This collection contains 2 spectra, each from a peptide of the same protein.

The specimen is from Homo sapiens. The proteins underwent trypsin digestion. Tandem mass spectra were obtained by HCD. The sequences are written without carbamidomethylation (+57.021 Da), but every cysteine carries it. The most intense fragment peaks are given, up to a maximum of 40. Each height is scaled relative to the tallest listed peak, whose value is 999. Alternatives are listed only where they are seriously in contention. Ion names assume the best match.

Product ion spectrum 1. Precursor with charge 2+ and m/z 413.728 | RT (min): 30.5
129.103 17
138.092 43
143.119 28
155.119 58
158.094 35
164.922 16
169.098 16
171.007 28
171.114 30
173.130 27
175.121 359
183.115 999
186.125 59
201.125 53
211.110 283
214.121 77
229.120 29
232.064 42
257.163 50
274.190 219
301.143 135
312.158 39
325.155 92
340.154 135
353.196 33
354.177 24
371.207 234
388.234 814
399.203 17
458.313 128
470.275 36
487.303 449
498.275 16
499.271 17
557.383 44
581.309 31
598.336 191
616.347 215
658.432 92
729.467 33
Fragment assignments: y1 (175.12), y2 (274.19), y3 (388.23), y4 (487.30), y5 (616.35), b2 (211.11), b3 (340.15), y1-NH3 (158.09), y2-NH3 (257.16), y3-NH3 (371.21), y4-NH3 (470.28), y5-H2O (598.34), a2 (183.12), a3 (312.16), internal VN-CO (186.13), internal VE-CO (201.13), internal VN (214.12), internal VE (229.12)
Suggested sequence: (pyro)-QVEVNVR
Probability: 99%
Other candidates: none

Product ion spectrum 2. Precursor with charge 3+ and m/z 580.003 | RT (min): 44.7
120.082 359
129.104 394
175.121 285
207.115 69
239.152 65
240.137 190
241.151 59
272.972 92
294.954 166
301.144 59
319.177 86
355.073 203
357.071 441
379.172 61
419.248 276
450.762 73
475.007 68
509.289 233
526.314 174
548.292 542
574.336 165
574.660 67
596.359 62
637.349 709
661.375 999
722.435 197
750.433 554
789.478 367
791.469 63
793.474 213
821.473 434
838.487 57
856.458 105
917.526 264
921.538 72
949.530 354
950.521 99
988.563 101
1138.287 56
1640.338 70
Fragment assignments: y1 (175.12), y3 (419.25), y4 (548.29), y5 (661.38), y6 (789.48), y7 (917.53), y8 (988.56), b4 (509.29), b5 (637.35), b5 2+ (319.18), b6 (750.43), b7 (821.47), b8 (949.53), b3-NH3 (379.17), a6 (722.44), a7 (793.47), a8 (921.54), internal RQIQ (526.31)
Suggested sequence: (pyro)-QRQIQLAQKLEIMR
Probability: 99%
Other candidates: none

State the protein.
Hepatocyte growth factor-regulated tyrosine kinase substrate (HGS, O14964).

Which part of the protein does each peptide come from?
QVEVNVR (99-105), QRQIQLAQKLEIMR (505-518).

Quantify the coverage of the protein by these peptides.
21 of 777 residues, which is 3%.